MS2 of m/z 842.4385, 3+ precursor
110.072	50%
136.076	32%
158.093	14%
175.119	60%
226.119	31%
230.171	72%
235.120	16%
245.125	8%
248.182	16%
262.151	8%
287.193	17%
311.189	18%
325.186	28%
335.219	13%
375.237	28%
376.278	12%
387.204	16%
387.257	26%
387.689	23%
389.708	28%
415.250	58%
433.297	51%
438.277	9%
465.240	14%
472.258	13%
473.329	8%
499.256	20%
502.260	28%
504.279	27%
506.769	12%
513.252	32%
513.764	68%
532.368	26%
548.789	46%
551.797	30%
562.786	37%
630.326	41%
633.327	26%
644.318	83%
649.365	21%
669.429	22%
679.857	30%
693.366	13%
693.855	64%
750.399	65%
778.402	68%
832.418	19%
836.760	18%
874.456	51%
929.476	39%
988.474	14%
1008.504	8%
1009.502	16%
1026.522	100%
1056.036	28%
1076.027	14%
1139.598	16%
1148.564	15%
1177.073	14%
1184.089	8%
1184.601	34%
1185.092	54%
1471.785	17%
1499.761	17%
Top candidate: unidentified
Measured neutral mass: 2524.294 Da

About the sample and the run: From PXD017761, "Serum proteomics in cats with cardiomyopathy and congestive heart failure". This one is from Felis catus. Conditions of this sample: material: serum. Protease used: trypsin. MS used: Q Exactive.